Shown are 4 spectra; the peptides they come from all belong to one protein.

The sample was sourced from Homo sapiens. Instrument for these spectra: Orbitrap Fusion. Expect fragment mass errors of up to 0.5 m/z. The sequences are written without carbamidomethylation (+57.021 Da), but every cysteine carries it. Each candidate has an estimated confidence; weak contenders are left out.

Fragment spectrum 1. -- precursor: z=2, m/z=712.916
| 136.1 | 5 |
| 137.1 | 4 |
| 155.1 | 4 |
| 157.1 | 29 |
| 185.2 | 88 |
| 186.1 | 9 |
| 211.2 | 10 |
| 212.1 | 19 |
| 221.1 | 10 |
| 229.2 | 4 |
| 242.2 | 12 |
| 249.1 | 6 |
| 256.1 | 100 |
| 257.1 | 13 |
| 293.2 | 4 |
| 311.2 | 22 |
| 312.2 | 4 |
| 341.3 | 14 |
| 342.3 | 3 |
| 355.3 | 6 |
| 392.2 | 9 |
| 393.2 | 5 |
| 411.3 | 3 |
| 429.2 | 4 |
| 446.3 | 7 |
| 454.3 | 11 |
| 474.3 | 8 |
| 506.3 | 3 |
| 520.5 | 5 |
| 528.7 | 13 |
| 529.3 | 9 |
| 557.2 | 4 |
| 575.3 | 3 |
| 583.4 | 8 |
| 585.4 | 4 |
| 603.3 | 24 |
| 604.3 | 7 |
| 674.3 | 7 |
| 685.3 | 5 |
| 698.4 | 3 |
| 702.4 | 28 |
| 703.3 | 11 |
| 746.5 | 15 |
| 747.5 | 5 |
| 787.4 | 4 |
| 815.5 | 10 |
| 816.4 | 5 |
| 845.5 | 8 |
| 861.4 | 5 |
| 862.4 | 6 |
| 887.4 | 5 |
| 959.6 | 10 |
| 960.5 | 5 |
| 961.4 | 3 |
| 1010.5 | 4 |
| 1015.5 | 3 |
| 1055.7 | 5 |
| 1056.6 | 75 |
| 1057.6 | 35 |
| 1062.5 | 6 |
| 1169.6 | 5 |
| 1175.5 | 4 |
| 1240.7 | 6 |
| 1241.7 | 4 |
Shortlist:
* LAALPNVYEVISK[+8.0142] [very strong]
Peak identities: 136.1 (imm. Y); 155.1 (y(1)); 157.1 (a(2)); 185.2 (b(2)); 242.2 (y(2)); 256.1 (b(3)); 341.3 (a(4)); 355.3 (y(3)); 454.3 (y(4)); 528.7 (y(9) 2+); 583.4 (y(5)); 585.4 (y(10) 2+); 746.5 (y(6)); 747.5 (y(6) isotope); 845.5 (y(7)); 959.6 (y(8)); 960.5 (y(8) isotope); 1056.6 (y(9)); 1057.6 (y(9) isotope); 1169.6 (y(10)); 1240.7 (y(11)); 1241.7 (y(11) isotope)

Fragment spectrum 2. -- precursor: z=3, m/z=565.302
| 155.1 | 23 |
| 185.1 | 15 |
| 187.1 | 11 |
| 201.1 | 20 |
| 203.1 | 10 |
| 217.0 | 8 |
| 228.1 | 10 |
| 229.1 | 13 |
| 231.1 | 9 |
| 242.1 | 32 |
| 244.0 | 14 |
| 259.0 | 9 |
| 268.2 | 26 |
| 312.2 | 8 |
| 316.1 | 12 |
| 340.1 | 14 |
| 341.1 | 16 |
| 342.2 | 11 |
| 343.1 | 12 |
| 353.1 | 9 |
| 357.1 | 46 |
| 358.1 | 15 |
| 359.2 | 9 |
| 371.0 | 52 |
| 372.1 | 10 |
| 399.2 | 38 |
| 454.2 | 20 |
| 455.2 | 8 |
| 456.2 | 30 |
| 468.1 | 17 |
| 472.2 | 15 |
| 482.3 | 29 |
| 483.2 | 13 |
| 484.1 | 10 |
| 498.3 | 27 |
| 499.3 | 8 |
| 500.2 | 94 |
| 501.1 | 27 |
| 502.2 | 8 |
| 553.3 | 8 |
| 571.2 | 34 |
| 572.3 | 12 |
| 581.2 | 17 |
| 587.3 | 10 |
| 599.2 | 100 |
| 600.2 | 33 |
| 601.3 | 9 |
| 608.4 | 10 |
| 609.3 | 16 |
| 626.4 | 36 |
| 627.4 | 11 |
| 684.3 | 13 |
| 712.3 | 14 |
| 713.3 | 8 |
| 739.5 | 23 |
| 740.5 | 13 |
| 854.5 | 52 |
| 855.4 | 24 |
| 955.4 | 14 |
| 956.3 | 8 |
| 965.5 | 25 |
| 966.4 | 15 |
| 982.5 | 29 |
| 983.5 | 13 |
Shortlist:
* PSGEEVLQDIQVMLK[+8.0142] [very strong]
Peak identities: 155.1 (y(1)); 185.1 (b(2)); 242.1 (b(3)); 268.2 (y(2)); 343.1 (a(4)); 353.1 (b(4)-H2O); 357.1 (b(7) 2+); 371.0 (b(4)); 372.1 (b(4) isotope); 399.2 (y(3)); 472.2 (a(5)); 498.3 (y(4)); 499.3 (y(4) isotope); 500.2 (b(5)); 501.1 (b(5) isotope); 571.2 (a(6)); 581.2 (b(6)-H2O); 599.2 (b(6)); 600.2 (b(6) isotope); 609.3 (y(5)-NH3); 626.4 (y(5)); 627.4 (y(5) isotope); 712.3 (b(7)); 713.3 (b(7) isotope); 739.5 (y(6)); 740.5 (y(6) isotope); 854.5 (y(7)); 855.4 (y(7) isotope); 955.4 (b(9)); 956.3 (b(9) isotope); 965.5 (y(8)-NH3); 966.4 (y(8)-NH3 isotope); 982.5 (y(8)); 983.5 (y(8) isotope)

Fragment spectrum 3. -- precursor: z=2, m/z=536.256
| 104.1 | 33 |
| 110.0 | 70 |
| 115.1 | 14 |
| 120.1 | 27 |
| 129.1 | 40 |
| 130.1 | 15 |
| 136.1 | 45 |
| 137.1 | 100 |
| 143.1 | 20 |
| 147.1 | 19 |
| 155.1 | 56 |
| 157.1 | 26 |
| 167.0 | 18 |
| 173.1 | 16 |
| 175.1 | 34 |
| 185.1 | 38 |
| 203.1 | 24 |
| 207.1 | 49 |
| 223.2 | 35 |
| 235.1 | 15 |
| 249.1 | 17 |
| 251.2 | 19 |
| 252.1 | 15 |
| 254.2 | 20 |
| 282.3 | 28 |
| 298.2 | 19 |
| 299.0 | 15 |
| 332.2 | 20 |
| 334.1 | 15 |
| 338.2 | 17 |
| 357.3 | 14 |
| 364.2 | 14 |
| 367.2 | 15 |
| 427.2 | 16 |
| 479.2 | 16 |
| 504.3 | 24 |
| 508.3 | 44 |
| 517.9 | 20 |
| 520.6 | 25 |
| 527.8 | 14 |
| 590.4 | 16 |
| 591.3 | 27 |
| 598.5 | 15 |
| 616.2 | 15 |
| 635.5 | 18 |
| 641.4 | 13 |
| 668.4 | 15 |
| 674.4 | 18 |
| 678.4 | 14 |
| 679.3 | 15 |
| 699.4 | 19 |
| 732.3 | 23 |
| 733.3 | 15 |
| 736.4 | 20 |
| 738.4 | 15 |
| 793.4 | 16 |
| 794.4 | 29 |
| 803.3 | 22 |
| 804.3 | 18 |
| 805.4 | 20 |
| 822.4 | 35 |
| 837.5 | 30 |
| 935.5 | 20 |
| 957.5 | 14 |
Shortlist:
* SDMM[+15.9949]SHLVK[+8.0142] [strong]
Peak identities: 104.1 (imm. M); 110.0 (imm. H); 137.1 (y(1)-H2O); 155.1 (y(1)); 175.1 (a(2)); 185.1 (b(2)-H2O); 203.1 (b(2)); 254.2 (y(2)); 334.1 (b(3)); 367.2 (y(3)); 504.3 (y(4)); 591.3 (y(5)); 738.4 (y(6))

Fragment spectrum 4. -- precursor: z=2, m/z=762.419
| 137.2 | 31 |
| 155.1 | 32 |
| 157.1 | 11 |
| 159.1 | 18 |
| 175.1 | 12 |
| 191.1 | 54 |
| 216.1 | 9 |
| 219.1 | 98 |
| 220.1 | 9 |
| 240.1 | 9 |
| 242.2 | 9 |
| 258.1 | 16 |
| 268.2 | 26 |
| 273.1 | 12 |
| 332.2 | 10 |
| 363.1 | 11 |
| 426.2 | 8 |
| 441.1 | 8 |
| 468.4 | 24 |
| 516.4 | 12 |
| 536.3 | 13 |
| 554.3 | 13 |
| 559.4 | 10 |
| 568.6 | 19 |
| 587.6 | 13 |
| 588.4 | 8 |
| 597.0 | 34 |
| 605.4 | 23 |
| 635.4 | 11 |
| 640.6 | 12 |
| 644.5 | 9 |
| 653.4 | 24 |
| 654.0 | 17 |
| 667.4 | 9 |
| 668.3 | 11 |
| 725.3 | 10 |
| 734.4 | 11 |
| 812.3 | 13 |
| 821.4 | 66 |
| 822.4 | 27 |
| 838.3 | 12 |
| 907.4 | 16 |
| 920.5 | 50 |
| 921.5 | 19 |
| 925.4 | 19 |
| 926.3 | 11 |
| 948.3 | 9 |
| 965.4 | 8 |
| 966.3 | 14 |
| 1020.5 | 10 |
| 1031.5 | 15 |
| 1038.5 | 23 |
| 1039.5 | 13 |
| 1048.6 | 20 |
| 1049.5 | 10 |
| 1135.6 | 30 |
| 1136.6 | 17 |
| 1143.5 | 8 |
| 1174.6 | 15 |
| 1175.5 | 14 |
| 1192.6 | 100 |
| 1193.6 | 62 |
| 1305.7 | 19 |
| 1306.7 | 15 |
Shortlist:
* FAIGSQVSEHSIIK[+8.0142] [very strong]
Peak identities: 137.2 (y(1)-H2O); 155.1 (y(1)); 191.1 (a(2)); 219.1 (b(2)); 268.2 (y(2)); 332.2 (b(3)); 468.4 (y(4)); 568.6 (y(10) 2+); 597.0 (y(11) 2+); 605.4 (y(5)); 653.4 (y(12) 2+); 734.4 (y(6)); 821.4 (y(7)); 822.4 (y(7) isotope); 920.5 (y(8)); 921.5 (y(8) isotope); 1031.5 (y(9)-NH3); 1038.5 (b(10)-H2O); 1048.6 (y(9)); 1049.5 (y(9) isotope); 1135.6 (y(10)); 1136.6 (y(10) isotope); 1143.5 (b(11)); 1174.6 (y(11)-H2O); 1192.6 (y(11)); 1193.6 (y(11) isotope); 1305.7 (y(12)); 1306.7 (y(12) isotope)

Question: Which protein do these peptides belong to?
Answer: DNA replication licensing factor MCM5 (MCM5, P33992).

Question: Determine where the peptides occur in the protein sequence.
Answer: PSGEEVLQDIQVMLK (115-129), SDMMSHLVK (142-150), LAALPNVYEVISK (325-337), FAIGSQVSEHSIIK (683-696).

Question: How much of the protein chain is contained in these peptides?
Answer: 51 of 734 residues (7%).